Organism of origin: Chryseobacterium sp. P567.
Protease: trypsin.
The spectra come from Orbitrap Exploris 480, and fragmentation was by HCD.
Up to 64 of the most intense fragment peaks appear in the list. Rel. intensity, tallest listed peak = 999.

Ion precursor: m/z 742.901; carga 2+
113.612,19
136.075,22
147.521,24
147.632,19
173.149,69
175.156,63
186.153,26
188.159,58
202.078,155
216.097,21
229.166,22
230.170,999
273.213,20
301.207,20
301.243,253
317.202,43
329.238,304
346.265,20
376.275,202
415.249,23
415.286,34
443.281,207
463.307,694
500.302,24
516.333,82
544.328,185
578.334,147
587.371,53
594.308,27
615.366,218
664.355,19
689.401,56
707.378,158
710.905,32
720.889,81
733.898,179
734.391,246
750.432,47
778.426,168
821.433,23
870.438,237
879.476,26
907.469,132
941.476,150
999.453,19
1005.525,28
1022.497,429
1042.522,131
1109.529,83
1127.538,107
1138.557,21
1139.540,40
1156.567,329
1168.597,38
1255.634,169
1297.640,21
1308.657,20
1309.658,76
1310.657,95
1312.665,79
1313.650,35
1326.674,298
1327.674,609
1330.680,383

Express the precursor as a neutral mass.
1483.787 Da, from (m/z − 1.00728) × 2.

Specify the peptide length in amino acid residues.
9 residues long.

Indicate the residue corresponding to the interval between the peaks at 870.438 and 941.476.
Delta = 71.038; match: alanine (A) (residue mass 71.037).

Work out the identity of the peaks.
{"y1": 376.275, "y2": 463.307, "y3": 578.334, "y4": 707.378, "y5": 870.438, "y6": 941.476, "y7": 1042.522, "y8": 1156.567, "b1": 329.238, "b2": 443.281, "b3": 544.328, "b4": 615.366, "b5": 778.426, "b6": 907.469, "b7": 1022.497, "b8": 1109.529, "y8-H2O": 1138.557, "y8-NH3": 1139.540, "a1": 301.243, "a2": 415.286, "a3": 516.333, "a4": 587.371, "a5": 750.432, "a6": 879.476, "precursor-H2O^2": 733.898, "precursor-NH3^2": 734.391, "internal-NT": 216.097, "imm Y": 136.075, "whole tag": 230.170}

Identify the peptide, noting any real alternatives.
(tmt)-VNTAYEDSK(tmt) (prob. 0.99)